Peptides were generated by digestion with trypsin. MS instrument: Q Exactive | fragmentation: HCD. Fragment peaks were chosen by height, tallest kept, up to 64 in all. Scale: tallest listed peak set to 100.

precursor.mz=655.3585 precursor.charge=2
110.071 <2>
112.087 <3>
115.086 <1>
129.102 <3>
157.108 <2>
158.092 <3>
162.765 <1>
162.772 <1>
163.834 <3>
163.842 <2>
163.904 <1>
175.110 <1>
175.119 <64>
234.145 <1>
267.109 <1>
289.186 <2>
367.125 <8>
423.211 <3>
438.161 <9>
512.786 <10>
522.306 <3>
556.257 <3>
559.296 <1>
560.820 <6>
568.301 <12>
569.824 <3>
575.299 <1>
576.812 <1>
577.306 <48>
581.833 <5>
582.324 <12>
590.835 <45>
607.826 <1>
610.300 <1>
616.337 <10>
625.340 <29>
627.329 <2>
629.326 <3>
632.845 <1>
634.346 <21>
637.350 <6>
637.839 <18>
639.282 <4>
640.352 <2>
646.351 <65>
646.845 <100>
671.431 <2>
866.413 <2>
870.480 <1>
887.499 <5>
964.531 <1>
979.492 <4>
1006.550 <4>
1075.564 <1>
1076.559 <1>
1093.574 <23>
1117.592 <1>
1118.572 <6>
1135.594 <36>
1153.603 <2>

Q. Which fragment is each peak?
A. y1 +R at 175.119; y5 at 671.431; y7 +SE at 887.499; y8^2 +R at 522.306; y9^2 +H at 590.835; b2 +EH at 267.109; b3 +R at 423.211; b5 +SE at 639.282; b7 +LN at 866.413; b8 +L at 979.492; b9 +R at 1135.594; b9^2 at 568.301; y1-18 at 157.108; y1-17 at 158.092; y7-17 at 870.480; y9-18^2 at 581.833; y9-17^2 at 582.324; b9-18 at 1117.592; b9-17 at 1118.572; b9-18^2 at 559.296; prec-18^2 at 646.351; prec-17^2 at 646.845; immonium H at 110.071; immonium R-17 at 112.087

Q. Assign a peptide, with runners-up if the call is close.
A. EHRSELNLRR, near certain, 99%

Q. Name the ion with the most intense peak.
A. m/z 646.845 is due to prec-17^2, that is, the whole peptide after loss of ammonia.

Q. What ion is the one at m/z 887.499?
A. mz=887.499; ion=y7; description=the last 7 residues (SELNLRR), charge 1+

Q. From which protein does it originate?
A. Glucose-6-phosphate isomerase (GPI, P06744), residues 19 to 28.

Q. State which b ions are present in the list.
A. b2, b3, b5, b7, b8 and b9.